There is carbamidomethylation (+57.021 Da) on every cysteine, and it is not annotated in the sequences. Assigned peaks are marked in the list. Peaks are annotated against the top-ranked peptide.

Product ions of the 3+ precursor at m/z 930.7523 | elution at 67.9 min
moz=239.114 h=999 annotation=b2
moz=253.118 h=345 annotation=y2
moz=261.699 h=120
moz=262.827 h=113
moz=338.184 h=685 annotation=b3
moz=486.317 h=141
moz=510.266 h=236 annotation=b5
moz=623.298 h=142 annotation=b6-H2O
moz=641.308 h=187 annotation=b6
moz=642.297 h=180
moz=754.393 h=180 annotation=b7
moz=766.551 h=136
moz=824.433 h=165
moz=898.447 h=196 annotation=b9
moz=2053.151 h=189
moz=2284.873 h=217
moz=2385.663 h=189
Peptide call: THVATMLSGANNLM(ox)DM(ox)KEEDFGLAY
Reliability: highly likely
Runners-up: none close
Elemental formula: C118H184N30O42S3
Error: +0.1 ppm
Explained intensity: 67%
Precursor neutral mass: 2789.235 Da
Residues the ladder does not order: T1-H2, A4-T5, S8-G9, A10-L23, A24-Y25

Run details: Digested with trypsin. Which instrument and fragmentation? Q Exactive and HCD.